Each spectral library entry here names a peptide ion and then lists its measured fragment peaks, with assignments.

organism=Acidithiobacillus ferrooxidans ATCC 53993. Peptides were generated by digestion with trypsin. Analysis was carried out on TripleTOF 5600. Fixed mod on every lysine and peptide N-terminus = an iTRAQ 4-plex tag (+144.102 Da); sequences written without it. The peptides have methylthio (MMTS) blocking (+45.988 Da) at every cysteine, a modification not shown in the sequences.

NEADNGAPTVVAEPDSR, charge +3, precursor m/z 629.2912
110.074   17
145.111   14
171.118   11
175.117   14 = y1
181.090   15
199.117   14
255.154   14
259.156   22 = b1
262.149   100 = y2
280.168   13
291.211   16
300.124   14
303.178   17
356.202   11
360.181   22
388.217   25
389.181   16
414.201   11
428.189   13
438.184   15
457.208   28 = y4-NH3
458.218   18
459.231   42 = b3
472.305   20
474.225   55 = y4
485.297   19
490.235   11
531.305   14
532.270   13
559.269   13
572.403   11
574.243   48
585.305   14
603.257   33
622.296   16
649.308   17
671.307   14
674.320   42 = y6
689.270   11
701.347   15
718.331   14
728.299   26 = b6-NH3
745.349   84
746.326   22
773.385   86 = y7
776.354   13
783.330   13
788.348   30
799.322   14 = b7-NH3
816.340   35 = b7
817.352   41
872.442   32 = y8
921.383   12
973.476   16 = y9
983.478   13
996.458   28 = b9-H2O
1014.454   11 = b9
1070.535   37 = y10
1095.545   14
1097.536   21
1193.574   19
1213.666   11
1221.628   24
1257.657   35
Estimated confidence: high